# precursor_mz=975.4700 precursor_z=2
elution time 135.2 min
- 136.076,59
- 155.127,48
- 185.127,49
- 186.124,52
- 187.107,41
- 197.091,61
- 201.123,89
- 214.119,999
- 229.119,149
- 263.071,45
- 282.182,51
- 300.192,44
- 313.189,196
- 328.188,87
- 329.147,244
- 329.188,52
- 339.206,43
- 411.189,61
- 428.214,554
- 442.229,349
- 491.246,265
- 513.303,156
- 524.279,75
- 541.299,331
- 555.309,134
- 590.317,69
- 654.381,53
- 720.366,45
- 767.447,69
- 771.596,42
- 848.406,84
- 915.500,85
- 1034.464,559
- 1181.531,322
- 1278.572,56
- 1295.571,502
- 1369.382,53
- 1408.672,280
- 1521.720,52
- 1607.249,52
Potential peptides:
#1 VNVDIINFGEEEVNTEK picked at isotope +1	0.90
Modifications: none
Matched intensity: 87%
Cleavages seen: 10 of 16
Residues whose order the peaks leave open: V1-N2, G9-E10, N14-K17
Assignments: a2 at 186.12, b2-NH3 at 197.09, internal DI-CO at 201.12, b2 at 214.12, internal DI at 229.12, b3 at 313.19, internal VDI at 328.19, internal NVD at 329.15, b4-NH3 at 411.19, b4 at 428.21, internal NVDI at 442.23, y4 at 491.25, a5 at 513.30, b5-NH3 at 524.28, b5 at 541.30, y5 at 590.32, b6 at 654.38, y7 at 848.41, b8 at 915.50, y9 at 1034.46, y10 at 1181.53, y11 at 1295.57, y12 at 1408.67, y13 at 1521.72

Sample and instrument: Sample species: Homo sapiens. The digest was prepared with trypsin. The fragments were produced by HCD.